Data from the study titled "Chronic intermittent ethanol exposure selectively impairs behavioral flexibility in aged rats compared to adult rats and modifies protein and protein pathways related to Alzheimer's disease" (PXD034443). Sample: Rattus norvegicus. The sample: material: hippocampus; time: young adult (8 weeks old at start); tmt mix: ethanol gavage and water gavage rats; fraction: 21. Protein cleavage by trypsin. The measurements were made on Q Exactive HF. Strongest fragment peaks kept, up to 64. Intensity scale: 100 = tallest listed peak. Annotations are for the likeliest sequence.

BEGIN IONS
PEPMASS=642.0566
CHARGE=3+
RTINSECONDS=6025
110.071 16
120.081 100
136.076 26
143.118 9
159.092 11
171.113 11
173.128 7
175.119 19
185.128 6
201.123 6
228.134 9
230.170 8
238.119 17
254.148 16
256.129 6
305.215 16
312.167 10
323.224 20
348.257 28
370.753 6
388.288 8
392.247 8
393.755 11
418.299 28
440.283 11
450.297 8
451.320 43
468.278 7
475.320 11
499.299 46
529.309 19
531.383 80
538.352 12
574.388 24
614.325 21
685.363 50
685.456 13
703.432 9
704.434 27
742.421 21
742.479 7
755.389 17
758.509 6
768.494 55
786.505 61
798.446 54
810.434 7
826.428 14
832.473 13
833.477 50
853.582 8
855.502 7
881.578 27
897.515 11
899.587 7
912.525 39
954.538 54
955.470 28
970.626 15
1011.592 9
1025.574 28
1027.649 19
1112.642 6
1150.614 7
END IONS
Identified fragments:
m/z 143.118: internal-GL-CO
m/z 171.113: internal-GL
m/z 175.119: y(1)
m/z 185.128: internal-LA
m/z 228.134: internal-AGV
m/z 238.119: internal-PGT-H2O
m/z 256.129: internal-PGT
m/z 305.215: cleaved tag
m/z 312.167: y(3)-NH3
m/z 418.299: b(1)
m/z 499.299: y(5)
m/z 531.383: b(2)
m/z 614.325: y(6)
m/z 685.363: y(7)
m/z 685.456: b(4)
m/z 758.509: a(5)
m/z 768.494: b(5)-H2O
m/z 786.505: b(5)
m/z 798.446: y(8)
m/z 881.578: b(6)-H2O
m/z 897.515: y(9)
m/z 899.587: b(6)
m/z 954.538: y(10)
m/z 970.626: b(7)
m/z 1025.574: y(11)
m/z 1027.649: b(8)
Best candidate: [TMTpro]-LLPGTLAGVLADGLGPR - high, 99%
Monoisotopic mass: 1923.1478 Da
Error: +0.1 ppm
Bond coverage: 12 of 16
Source protein: Major facilitator superfamily domain-containing protein 3 (Mfsd3, Q4V8E5)
Location: 375-391
Organism: Rattus norvegicus
Precursor neutral mass: 1923.148 Da
Order not shown by the fragments: P3-G4, G13-P16